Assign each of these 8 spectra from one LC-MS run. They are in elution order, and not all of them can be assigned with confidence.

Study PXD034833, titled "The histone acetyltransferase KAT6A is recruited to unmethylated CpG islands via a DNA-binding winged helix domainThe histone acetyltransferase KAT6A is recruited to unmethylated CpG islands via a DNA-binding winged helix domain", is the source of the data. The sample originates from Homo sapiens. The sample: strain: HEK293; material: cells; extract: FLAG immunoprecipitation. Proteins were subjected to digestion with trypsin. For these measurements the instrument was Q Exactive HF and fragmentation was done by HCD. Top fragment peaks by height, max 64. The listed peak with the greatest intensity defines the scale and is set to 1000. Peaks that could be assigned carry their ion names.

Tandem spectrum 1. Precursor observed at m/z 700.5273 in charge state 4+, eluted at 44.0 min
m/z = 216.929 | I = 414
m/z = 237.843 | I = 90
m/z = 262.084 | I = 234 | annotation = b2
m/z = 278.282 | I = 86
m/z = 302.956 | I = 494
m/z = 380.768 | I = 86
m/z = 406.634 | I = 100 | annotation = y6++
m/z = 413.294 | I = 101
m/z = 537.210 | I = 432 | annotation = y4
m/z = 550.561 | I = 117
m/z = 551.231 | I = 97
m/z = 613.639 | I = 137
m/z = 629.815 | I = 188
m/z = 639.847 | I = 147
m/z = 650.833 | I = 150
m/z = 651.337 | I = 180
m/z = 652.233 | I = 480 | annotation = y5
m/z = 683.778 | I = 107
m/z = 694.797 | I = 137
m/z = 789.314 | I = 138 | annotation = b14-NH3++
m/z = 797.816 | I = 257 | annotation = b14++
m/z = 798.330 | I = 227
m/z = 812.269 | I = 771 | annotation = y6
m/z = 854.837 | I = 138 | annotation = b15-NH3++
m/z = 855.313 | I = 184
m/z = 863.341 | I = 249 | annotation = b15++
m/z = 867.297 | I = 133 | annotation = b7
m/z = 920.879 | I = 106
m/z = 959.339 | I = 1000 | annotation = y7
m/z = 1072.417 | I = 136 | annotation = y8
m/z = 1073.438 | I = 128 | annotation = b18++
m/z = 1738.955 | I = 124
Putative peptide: TC(+57.02)SSC(+57.02)RDQGKNADNMLFC(+57.02)DSC(+57.02)DR picked at isotope +2, probability 90%

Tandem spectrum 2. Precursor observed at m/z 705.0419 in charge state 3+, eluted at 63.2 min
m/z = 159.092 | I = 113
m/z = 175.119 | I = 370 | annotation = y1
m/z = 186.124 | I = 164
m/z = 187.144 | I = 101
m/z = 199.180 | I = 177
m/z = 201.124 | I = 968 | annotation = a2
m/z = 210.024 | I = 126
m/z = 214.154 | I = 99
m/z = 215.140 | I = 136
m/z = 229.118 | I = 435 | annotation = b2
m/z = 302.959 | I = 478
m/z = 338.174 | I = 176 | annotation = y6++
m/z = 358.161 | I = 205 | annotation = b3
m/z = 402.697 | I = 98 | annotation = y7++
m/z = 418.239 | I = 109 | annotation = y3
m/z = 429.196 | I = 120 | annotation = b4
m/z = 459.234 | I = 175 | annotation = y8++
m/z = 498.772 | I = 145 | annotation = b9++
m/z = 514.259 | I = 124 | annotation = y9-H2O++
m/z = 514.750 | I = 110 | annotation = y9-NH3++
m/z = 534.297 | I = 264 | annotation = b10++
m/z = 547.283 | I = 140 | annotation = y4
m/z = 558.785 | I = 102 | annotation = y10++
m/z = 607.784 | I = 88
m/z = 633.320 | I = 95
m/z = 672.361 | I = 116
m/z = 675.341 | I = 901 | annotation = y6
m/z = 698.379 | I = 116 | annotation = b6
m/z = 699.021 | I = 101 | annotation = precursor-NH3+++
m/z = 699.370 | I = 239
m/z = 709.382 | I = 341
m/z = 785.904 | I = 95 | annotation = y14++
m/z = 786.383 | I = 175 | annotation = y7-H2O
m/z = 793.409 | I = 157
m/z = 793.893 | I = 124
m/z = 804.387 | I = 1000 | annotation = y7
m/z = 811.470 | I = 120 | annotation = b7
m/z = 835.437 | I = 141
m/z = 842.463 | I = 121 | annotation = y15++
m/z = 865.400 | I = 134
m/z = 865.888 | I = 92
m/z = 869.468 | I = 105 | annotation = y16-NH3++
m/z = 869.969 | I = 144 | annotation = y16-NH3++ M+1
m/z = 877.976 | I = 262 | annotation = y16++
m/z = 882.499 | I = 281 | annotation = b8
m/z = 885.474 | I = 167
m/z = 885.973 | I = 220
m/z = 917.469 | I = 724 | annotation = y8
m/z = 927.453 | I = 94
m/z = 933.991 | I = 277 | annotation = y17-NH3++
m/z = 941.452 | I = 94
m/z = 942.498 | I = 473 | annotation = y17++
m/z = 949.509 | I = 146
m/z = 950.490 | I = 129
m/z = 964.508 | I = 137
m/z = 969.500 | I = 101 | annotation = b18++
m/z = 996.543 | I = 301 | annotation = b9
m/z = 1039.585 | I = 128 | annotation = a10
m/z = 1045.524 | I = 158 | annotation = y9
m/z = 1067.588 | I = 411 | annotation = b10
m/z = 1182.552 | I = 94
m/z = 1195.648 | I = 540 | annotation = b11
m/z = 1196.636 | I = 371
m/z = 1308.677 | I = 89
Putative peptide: DLEALRLANAQLEGAEKDR picked at isotope +1, probability 99%

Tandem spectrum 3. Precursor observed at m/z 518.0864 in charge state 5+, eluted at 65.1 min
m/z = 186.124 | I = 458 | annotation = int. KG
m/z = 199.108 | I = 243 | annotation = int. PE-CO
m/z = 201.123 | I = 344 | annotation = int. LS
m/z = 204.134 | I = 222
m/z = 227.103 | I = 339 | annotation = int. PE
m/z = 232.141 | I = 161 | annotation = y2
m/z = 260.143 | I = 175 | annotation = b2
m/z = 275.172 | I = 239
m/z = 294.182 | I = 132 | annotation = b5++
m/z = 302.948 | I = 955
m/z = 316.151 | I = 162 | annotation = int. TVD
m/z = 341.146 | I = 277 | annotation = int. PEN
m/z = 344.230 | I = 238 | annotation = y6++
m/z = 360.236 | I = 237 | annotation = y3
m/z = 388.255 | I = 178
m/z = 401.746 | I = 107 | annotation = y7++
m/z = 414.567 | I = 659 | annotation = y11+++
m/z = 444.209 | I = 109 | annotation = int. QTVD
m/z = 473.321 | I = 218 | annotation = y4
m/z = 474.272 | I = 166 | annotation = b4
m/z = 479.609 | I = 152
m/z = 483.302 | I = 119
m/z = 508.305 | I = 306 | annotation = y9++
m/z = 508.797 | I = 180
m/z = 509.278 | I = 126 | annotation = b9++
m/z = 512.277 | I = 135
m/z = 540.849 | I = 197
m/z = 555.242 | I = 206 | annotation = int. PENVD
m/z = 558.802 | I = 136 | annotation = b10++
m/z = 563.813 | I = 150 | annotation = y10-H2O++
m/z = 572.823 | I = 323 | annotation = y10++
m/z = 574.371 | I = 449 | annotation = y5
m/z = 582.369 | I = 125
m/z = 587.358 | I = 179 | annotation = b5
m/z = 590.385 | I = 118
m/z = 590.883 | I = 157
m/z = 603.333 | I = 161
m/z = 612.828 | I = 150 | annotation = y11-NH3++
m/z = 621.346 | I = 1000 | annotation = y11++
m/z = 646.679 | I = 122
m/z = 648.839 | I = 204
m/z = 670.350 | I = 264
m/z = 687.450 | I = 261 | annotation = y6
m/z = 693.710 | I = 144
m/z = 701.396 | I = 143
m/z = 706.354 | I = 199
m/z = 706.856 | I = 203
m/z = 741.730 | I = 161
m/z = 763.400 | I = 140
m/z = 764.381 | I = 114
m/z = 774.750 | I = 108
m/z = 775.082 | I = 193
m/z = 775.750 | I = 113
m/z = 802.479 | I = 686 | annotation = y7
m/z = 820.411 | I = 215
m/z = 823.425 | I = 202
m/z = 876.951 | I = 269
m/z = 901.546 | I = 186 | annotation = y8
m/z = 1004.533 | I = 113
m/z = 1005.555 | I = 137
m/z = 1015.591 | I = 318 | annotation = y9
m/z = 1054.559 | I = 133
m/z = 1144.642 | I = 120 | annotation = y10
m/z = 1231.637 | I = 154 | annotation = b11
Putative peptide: MKTILSNQTVDIPENVDITLKGR picked at isotope +1, probability 99%

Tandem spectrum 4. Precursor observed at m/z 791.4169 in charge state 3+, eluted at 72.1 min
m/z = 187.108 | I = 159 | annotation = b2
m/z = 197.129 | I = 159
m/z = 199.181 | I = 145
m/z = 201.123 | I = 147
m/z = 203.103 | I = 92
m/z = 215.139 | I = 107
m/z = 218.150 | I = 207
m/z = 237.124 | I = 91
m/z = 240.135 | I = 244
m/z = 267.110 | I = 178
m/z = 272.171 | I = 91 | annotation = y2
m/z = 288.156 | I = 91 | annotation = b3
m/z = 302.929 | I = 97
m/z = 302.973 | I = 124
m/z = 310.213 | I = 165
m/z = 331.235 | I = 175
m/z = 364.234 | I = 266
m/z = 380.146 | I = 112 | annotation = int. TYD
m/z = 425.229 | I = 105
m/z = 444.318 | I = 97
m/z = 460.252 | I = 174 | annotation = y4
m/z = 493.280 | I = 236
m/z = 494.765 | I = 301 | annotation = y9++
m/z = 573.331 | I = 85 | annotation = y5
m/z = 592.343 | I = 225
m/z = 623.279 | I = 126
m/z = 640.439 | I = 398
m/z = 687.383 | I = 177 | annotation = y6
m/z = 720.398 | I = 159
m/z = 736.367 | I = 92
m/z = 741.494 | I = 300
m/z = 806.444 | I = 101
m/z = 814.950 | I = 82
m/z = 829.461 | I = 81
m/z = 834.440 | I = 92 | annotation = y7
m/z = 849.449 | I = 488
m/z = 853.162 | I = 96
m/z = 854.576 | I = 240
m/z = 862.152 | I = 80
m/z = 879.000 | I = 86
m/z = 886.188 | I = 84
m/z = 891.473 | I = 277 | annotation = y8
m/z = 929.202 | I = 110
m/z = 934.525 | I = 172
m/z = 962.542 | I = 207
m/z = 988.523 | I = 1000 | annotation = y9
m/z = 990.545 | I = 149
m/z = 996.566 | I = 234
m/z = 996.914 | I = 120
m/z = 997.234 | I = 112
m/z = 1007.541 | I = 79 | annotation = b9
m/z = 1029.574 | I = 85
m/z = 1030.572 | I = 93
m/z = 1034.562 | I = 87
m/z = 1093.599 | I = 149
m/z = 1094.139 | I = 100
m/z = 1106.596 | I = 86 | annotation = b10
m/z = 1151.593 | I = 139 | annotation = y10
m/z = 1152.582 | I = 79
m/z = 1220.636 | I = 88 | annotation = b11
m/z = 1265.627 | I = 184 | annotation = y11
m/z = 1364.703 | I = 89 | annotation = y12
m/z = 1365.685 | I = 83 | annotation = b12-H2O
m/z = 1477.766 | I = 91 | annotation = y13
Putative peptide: SVTYDLSKLVNYPGFNISTPR picked at isotope +1, probability 99%

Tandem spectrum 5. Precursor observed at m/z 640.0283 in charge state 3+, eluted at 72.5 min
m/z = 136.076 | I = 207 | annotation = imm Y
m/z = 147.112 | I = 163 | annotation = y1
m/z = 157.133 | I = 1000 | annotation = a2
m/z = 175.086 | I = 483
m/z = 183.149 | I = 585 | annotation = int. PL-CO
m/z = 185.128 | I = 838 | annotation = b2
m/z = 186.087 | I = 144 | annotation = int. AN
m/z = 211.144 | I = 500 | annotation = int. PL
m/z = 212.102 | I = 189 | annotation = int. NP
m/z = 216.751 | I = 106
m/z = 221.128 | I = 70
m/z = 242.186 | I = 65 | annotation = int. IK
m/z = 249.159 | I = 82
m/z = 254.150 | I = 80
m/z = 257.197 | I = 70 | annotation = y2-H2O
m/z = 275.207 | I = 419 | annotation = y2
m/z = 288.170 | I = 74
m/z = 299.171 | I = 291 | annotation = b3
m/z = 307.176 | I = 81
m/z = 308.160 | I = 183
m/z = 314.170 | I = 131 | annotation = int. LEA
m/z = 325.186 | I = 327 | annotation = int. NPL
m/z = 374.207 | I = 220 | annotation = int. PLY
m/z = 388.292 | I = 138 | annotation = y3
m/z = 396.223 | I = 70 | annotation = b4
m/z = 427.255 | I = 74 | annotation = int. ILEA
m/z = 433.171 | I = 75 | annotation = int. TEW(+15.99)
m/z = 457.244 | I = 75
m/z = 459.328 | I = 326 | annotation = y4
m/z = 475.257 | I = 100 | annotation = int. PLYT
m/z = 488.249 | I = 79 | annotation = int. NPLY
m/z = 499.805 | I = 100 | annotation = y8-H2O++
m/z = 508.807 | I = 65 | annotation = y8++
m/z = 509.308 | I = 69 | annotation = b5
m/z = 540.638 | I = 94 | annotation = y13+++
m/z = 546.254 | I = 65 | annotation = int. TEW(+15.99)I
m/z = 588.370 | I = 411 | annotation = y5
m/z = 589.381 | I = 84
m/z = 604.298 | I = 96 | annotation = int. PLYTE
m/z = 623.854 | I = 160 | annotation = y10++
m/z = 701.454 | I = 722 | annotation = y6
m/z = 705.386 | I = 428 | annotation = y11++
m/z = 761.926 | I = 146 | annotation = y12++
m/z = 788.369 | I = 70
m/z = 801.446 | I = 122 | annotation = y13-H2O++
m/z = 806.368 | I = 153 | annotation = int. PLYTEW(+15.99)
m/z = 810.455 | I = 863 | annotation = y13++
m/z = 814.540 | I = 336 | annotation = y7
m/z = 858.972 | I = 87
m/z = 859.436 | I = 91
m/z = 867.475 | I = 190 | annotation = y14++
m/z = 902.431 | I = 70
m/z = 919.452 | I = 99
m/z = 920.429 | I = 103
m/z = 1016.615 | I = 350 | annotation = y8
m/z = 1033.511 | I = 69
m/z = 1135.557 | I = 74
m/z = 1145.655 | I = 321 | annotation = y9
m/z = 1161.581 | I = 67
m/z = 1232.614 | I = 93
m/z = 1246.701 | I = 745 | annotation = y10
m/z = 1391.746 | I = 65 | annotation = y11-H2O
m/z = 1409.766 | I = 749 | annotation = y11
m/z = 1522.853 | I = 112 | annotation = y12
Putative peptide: LANPLYTEW(+15.99)ILEAIKK, probability 90%

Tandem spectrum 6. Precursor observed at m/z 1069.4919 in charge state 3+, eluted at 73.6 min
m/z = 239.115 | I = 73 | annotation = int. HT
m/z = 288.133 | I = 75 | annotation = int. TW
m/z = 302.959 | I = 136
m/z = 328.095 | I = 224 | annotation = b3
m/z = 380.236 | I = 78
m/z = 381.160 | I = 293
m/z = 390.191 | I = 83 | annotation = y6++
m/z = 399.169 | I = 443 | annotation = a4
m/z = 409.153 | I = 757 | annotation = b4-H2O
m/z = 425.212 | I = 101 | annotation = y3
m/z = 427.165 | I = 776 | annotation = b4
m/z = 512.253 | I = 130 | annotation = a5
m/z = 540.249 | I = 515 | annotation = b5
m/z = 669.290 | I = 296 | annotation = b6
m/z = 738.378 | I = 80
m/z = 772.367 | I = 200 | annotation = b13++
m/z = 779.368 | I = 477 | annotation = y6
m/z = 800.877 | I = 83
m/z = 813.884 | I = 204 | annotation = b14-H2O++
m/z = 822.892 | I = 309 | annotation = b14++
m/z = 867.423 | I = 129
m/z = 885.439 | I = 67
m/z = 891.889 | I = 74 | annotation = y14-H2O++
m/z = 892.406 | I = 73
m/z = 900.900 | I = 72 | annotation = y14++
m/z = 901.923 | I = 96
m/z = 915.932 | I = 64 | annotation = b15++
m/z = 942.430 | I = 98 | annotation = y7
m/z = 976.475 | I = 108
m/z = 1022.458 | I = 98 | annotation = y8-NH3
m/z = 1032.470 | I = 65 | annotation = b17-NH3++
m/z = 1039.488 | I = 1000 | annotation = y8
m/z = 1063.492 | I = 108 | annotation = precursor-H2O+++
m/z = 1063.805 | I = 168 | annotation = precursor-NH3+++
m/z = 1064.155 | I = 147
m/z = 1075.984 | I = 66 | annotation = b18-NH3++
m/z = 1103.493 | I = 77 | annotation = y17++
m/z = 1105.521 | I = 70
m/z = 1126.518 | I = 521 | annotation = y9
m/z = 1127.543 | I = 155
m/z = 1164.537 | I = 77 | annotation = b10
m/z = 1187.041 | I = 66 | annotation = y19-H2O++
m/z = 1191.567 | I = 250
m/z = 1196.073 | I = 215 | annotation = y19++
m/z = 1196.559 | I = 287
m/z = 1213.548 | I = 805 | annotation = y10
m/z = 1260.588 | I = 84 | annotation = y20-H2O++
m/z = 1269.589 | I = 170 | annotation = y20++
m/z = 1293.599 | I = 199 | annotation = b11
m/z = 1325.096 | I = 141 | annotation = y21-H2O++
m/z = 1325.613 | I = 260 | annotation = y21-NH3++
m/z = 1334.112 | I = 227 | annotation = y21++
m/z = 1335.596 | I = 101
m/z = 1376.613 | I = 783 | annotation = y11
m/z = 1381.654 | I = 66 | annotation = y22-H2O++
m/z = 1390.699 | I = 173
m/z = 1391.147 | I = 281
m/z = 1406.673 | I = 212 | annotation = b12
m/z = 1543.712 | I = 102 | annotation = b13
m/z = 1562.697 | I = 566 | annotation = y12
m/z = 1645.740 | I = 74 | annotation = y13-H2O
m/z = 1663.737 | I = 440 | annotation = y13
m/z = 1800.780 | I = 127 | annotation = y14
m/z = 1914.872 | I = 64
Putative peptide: C(+39.99)PSVIEFGKYEIHTWYSSPYPQEYSR, probability 70%; or something else, probability 30%

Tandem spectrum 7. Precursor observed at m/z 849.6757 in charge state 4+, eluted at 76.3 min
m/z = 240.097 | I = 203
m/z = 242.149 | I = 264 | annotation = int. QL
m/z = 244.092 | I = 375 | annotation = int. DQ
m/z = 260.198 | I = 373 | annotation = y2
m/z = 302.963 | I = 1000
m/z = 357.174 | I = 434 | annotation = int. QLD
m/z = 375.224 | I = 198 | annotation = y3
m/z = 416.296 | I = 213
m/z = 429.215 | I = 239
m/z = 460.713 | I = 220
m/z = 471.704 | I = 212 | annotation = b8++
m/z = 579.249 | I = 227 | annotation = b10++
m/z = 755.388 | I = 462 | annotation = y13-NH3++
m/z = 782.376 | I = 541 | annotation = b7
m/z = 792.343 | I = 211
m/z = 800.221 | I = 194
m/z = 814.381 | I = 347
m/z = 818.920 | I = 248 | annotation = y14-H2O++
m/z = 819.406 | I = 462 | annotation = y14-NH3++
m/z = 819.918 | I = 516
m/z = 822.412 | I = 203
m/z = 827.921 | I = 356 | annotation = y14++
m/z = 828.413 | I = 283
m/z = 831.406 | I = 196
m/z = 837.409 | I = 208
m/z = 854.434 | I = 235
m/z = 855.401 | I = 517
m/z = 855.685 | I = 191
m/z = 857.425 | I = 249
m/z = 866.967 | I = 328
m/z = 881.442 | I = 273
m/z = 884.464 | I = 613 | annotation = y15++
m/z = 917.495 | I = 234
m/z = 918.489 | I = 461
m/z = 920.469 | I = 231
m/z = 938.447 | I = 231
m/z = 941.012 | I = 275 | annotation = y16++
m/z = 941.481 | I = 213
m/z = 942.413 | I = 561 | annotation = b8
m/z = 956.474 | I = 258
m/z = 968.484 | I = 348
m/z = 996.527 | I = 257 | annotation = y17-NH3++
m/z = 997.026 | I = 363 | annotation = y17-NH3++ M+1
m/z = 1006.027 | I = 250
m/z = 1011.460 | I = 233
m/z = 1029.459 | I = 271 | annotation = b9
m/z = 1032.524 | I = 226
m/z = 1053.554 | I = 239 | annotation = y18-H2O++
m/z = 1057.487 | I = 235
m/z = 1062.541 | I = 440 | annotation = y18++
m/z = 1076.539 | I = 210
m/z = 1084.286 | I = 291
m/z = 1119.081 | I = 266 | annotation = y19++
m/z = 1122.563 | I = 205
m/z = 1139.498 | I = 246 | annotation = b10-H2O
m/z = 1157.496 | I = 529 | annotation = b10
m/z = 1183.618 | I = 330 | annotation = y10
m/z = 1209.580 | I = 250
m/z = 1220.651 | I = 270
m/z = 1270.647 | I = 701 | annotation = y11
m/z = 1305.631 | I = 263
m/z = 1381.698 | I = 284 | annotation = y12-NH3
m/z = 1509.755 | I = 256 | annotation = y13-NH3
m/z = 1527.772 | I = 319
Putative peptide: TAFHPDLC(+57.02)SQLDQLLQQQSGEFSFLKDLK picked at isotope +2, probability 90%

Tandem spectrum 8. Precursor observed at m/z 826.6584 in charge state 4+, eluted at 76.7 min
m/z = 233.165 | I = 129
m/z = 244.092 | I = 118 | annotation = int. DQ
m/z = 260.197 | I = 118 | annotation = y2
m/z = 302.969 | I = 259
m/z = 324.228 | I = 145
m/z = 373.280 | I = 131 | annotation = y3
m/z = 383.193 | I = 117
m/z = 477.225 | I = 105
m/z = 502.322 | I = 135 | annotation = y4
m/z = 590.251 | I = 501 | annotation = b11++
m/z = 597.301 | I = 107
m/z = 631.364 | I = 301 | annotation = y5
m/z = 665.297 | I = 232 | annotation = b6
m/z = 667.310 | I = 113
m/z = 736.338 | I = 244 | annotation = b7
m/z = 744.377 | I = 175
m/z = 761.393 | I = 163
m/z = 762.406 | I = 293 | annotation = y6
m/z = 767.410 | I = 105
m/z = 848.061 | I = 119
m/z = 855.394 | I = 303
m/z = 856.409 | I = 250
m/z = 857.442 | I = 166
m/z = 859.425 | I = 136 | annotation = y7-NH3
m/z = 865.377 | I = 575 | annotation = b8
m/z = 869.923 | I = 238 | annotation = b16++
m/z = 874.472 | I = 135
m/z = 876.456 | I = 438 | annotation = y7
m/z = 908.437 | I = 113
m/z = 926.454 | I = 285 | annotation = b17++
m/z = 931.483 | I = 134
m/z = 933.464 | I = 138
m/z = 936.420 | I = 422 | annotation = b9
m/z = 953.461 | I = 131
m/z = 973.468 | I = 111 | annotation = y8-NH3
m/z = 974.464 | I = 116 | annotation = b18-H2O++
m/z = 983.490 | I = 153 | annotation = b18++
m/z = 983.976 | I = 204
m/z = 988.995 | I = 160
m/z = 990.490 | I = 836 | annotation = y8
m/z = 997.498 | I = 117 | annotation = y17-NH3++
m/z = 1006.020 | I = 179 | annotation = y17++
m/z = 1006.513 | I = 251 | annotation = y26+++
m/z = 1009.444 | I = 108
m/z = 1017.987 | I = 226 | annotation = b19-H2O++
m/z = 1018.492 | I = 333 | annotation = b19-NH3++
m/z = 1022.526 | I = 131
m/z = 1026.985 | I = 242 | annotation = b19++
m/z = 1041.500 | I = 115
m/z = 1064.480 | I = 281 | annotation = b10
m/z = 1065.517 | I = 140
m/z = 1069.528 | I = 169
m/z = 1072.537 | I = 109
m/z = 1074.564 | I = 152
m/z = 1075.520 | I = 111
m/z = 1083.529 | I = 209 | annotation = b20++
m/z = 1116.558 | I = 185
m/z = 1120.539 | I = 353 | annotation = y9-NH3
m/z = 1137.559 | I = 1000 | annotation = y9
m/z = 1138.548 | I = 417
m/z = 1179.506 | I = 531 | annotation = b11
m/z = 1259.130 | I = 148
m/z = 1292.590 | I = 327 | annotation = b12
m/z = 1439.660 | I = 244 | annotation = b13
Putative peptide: AVDQHNAEAQDIFGKNLNSLFNNMEELIK picked at isotope +1, probability 99%